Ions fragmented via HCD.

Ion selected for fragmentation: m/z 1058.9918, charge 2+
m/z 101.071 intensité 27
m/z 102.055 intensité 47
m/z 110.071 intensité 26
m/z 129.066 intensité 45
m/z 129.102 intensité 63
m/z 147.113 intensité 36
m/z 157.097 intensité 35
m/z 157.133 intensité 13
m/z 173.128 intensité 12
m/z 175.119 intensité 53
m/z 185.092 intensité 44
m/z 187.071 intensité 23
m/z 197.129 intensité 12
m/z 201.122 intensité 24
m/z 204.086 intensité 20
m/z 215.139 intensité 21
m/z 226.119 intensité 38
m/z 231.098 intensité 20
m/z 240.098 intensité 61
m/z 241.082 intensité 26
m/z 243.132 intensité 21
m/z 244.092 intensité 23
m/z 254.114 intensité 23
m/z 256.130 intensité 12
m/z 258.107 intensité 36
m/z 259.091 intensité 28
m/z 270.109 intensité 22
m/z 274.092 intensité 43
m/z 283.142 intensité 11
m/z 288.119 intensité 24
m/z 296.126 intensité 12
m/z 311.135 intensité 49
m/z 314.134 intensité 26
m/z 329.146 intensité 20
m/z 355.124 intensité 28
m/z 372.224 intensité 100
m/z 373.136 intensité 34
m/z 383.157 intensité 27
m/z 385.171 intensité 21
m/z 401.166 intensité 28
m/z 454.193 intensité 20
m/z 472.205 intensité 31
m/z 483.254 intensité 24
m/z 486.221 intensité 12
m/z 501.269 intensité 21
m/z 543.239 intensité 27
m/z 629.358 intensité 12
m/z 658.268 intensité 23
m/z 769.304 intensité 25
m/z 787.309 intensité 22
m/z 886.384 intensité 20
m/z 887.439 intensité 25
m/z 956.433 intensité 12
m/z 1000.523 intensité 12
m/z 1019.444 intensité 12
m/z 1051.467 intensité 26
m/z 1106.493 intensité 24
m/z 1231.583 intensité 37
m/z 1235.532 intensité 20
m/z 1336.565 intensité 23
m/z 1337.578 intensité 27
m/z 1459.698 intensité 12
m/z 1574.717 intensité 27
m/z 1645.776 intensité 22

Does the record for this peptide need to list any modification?
Yes, specifically carbamidomethylation on C10.

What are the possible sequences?
SPSEAADEVC[Carbamidomethyl]ALEEKEPQK
Conf.: 0.98

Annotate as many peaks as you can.
- y_1, 147.113
- y_3, 372.224
- y_4, 501.269
- y_5, 629.358
- y_7, 887.439
- y_8, 1000.523
- y_10, 1231.583
- y_12, 1459.698
- y_13, 1574.717
- y_14, 1645.776
- b_2, 185.092
- b_4, 401.166
- b_5, 472.205
- b_6, 543.239
- b_7, 658.268
- b_8, 787.309
- b_9, 886.384
- y_1-H2O, 129.102
- y_4-H2O, 483.254
- b_3-H2O, 254.114
- b_4-H2O, 383.157
- b_5-H2O, 454.193
- b_8-H2O, 769.304
- a_2, 157.097
- AAD internal, 258.107
- SEA-H2O internal, 270.109
- SEA internal, 288.119
- PSE-H2O internal, 296.126
- PSE internal, 314.134
- PSEA internal, 385.171
- imm. Q, 101.071
- imm. E, 102.055